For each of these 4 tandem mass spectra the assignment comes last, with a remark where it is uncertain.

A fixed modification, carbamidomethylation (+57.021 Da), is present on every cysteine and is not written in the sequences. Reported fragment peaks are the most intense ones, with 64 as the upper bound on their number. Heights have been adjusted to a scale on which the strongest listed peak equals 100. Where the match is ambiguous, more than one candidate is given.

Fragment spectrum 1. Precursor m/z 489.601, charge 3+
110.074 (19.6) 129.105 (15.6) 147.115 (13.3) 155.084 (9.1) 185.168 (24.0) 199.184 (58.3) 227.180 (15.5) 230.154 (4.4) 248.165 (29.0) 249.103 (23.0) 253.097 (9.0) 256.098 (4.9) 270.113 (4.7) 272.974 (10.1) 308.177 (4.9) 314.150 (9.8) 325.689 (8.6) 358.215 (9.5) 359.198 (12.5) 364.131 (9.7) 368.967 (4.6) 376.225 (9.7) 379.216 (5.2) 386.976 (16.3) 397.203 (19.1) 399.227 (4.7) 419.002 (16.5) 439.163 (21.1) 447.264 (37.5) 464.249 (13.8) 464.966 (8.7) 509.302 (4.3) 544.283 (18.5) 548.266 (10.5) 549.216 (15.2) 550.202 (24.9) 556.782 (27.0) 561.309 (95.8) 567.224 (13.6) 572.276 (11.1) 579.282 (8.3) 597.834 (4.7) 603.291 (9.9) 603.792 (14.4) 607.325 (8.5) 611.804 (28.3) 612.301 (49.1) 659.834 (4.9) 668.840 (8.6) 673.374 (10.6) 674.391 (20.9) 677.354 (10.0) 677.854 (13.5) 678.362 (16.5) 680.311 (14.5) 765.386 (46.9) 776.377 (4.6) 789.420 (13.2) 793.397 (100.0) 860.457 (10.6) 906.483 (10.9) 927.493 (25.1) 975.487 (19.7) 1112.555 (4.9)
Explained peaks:
147.12: y1 +K
248.17: y2 +T
1112.56: y10
556.78: y10 2+
677.35: y12 2+ +LQ
906.48: b8
230.15: y2-H2O
379.22: y7-H2O 2+
548.27: y10-NH3 2+
611.80: y11-H2O 2+
612.30: y11-NH3 2+
668.84: y12-NH3 2+
199.18: a2
110.07: imm(H)
677.85: y12 2+ isotope
678.36: y12 2+ 2nd isotope
First choice: LLQHQ[Deamidated]ADVNAKTK
Match confidence: tentative, 40%
Competing matches: LLQHQADVN[Deamidated]AKTK (speculative, 15%); something unlisted (tentative, 45%)

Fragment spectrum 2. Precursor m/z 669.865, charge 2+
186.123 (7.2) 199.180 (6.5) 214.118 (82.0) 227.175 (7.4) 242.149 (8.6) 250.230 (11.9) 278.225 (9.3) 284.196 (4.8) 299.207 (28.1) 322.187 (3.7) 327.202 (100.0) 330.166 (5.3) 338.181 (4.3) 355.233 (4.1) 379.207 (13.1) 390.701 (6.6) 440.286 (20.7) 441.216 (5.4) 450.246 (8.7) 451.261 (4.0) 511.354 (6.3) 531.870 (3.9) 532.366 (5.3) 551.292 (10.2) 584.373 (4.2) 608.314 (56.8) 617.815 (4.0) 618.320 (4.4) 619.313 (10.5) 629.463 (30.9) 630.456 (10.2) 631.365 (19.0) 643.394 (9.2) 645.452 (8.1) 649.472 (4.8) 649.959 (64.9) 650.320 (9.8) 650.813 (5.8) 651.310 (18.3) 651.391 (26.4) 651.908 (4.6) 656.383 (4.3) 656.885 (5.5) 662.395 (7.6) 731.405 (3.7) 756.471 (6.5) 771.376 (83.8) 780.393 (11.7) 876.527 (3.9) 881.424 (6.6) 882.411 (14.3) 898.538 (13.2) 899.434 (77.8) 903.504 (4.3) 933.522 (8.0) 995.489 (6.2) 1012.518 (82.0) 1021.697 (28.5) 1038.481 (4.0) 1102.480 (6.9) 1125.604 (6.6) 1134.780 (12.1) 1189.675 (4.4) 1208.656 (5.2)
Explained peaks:
322.19: y2 +FR
379.21: y3 +G
450.25: y4 +A
551.29: y5 +T
608.31: y6 +G
771.38: y7 +Y
899.43: y8 +Q
1012.52: y9 +L
1125.60: y10 +I
214.12: b2 +[Carbamyl]-GL
327.20: b3 +I
440.29: b4 +L
731.41: b6 +QY
881.42: y8-H2O
882.41: y8-NH3
441.22: y8-H2O 2+
995.49: y9-NH3
186.12: a2
299.21: a3
199.18: int LI-CO
227.18: int LI
242.15: int LQ
355.23: int ILQ
First choice: [Carbamyl]-GLILQYGTAGFR
Match confidence: good, 90%

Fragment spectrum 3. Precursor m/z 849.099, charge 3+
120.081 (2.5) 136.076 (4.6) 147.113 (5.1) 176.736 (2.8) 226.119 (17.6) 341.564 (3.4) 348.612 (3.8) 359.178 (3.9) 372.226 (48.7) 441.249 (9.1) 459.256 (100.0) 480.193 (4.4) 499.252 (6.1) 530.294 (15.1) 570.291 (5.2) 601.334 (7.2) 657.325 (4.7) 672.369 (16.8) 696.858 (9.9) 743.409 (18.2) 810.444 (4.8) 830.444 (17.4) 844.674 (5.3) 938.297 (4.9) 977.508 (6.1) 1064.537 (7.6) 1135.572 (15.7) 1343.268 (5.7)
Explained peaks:
147.11: y1 +K
372.23: y3 +PQ
459.26: y4 +S
530.29: y5 +A
601.33: y6 +A
672.37: y7 +A
743.41: y8 +A
830.44: y9 +S
977.51: y10 +F
1064.54: y11 +S
1135.57: y12 +A
499.25: b6
570.29: b7 +A
657.33: b8 +S
441.25: y4-H2O
226.12: int PQ
120.08: imm(F)
First choice: APTSAAASPLSAAAATAASFSAAAASPQK
Match confidence: firm, 99%

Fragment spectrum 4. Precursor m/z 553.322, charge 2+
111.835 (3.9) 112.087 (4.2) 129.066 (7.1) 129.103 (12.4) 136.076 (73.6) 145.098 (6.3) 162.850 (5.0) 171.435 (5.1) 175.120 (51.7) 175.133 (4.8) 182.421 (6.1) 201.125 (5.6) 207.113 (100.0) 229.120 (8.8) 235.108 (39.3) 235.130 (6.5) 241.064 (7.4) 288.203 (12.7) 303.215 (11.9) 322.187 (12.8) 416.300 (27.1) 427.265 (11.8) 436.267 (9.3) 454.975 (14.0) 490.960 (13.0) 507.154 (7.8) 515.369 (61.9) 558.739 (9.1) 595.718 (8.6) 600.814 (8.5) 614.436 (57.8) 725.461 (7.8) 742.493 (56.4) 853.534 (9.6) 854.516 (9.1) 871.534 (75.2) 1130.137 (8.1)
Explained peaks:
175.12: y1 +R
303.22: y2 +K
416.30: y3 +I
515.37: y4 +V
614.44: y5 +V
742.49: y6 +Q
871.53: y7 +E
436.27: y7 2+
235.11: b2 +AY
725.46: y6-NH3
853.53: y7-H2O
854.52: y7-NH3
427.27: y7-H2O 2+
207.11: a2
112.09: imm(R-NH3)
136.08: imm(Y)
First choice: AYEQVVIKR
Match confidence: firm, 99%

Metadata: This one is from Homo sapiens. The peptide ions were fragmented by HCD.